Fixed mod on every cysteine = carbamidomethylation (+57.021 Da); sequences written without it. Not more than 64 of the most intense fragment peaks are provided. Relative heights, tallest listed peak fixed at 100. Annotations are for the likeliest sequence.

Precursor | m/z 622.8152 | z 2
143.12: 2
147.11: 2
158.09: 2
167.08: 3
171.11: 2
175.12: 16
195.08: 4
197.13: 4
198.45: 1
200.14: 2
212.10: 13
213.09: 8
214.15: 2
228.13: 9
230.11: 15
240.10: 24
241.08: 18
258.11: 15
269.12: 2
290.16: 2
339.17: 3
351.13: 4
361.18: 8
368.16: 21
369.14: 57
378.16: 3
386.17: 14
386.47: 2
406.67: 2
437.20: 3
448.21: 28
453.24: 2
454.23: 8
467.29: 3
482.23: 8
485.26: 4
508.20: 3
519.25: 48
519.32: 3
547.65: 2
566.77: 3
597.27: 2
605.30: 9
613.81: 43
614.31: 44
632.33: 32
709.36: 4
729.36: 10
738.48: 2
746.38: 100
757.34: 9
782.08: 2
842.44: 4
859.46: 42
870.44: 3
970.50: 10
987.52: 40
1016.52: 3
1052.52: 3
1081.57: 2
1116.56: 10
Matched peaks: y1 +R 175.12, y3 +GE 361.18, y4 +S 448.21, y5 +A 519.25, y6 +L 632.33, y7 +N 746.38, y8 +I 859.46, y9 +Q 987.52, y10 +E 1116.56, b2 +QE 258.11, b3 +Q 386.17, y1-NH3 158.09, y7-NH3 729.36, y9-NH3 970.50, y9-H2O^2 485.26, b2-H2O 240.10, b2-NH3 241.08, b3-H2O 368.16, b3-NH3 369.14, b4-NH3 482.23, b6-NH3 709.36, a2 230.11, parent-H2O^2 613.81, internal-IN-CO 200.14, internal-IN 228.13, parent-H2O^2 M+1 614.31
Putative peptide: QEQINLASGER (secure)
Modifications: none | Molecular formula: C50H85N17O20 | Calculated monoisotopic mass: 1243.6157 Da | Precursor mass error: +0.1 ppm | Source protein: Putative membrane protein with protease subunit (Bd2675, Q6MJU3) | Location: 199-209 | Measured neutral mass: 1243.616 Da | Order taken from the database: G9-E10

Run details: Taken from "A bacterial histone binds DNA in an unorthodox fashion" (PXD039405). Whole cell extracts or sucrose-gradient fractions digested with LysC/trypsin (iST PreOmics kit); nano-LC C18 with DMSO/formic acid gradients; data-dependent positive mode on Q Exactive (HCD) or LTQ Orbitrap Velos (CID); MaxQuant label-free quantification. The sample: organism: Bdellovibrio bacteriovorus; material: cells; extract: whole cell extract; method: Q Exactive, HCD, 120 min gradient. Peptides were produced with trypsin as the protease. Fragmentation | HCD.